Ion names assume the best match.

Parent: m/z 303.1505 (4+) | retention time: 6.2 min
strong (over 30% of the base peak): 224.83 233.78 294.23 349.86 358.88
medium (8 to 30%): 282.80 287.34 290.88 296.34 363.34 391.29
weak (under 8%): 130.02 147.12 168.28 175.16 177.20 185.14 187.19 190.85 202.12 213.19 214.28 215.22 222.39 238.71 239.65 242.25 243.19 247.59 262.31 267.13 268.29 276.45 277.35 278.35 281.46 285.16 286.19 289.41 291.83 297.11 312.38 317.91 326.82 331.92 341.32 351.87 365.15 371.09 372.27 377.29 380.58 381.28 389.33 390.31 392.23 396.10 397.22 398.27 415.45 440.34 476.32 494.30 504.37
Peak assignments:
ion	m/z
y1	175.16
b3	294.23
y5-H2O++	349.86
y5++	358.88
b4-H2O	363.34
b4	381.28
y6++	415.45
b5	494.30
Match: VHGSIEM(+15.99)HQR
Conf.: 90%
Runners-up: n/a
Modified residues: oxidation on M7 | Calculated monoisotopic mass: 1208.5720 Da | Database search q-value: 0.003 | Precursor neutral mass: 1208.573 Da | Residues whose order the peaks leave open: V1-G3, E6-Q9

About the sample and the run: The biological source of the sample is Magallana gigas. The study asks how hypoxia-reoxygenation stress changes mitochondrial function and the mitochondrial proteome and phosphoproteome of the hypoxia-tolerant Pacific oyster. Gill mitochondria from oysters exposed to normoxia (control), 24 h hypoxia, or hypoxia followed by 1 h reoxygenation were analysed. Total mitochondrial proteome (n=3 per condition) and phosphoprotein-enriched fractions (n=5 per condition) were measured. Enzyme used for proteolysis: trypsin. Fragmented using CID. Low-resolution MS/MS; allow 0.5 m/z on fragment masses.